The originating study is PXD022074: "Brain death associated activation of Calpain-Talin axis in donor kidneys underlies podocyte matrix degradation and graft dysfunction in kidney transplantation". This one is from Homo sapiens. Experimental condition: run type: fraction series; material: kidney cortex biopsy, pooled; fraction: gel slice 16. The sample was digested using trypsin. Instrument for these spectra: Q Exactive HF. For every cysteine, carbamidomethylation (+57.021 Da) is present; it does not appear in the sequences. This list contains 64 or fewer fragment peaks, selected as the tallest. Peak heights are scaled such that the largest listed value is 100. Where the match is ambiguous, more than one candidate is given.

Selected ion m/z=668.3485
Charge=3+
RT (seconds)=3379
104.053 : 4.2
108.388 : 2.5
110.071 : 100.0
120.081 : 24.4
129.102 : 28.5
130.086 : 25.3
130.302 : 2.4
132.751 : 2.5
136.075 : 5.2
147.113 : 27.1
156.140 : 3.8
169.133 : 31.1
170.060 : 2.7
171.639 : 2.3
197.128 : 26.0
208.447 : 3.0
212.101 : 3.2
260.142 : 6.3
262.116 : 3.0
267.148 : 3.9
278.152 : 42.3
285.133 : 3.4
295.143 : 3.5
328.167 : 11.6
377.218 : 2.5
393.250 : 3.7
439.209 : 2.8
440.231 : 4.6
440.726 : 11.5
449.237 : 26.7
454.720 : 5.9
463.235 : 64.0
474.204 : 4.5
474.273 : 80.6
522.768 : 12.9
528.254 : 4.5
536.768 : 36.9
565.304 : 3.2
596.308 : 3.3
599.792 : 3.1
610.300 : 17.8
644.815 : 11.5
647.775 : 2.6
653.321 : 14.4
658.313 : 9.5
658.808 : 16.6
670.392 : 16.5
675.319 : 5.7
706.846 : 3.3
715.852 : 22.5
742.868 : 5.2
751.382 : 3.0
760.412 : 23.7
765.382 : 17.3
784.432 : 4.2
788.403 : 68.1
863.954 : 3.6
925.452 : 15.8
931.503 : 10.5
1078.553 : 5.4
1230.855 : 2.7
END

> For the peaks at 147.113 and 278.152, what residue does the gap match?
Gap: 131.039 | Match: methionine (M) | Residue mass: 131.040

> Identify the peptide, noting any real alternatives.
QDRFAGLHFFNPVPVMK (confident, 99%)

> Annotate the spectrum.
104.053 [immonium M] | 110.071 [immonium H] | 120.081 [immonium F] | 129.102 [y1-H2O] | 130.086 [y1-NH3] | 147.113 [y1] | 169.133 [int. PV-CO] | 197.128 [int. PV] | 212.101 [int. NP] | 260.142 [y2-H2O] | 262.116 [int. FN] | 267.148 [int. FF-CO] | 278.152 [y2] | 285.133 [int. HF] | 295.143 [int. FF] | 328.167 [int. PVM] | 377.218 [y3] | 393.250 [int. PVPV] | 454.720 [b8-NH3 2+] | 463.235 [b8 2+] | 474.273 [y4] | 528.254 [b9-NH3 2+] | 536.768 [b9 2+] | 610.300 [b10 2+] | 658.313 [b11-H2O 2+] | 658.808 [b11-NH3 2+] | 670.392 [y6] | 675.319 [b6] | 706.846 [b12-H2O 2+] | 715.852 [b12 2+] | 760.412 [a7] | 765.382 [b13 2+] | 784.432 [y7] | 788.403 [b7] | 925.452 [b8] | 931.503 [y8]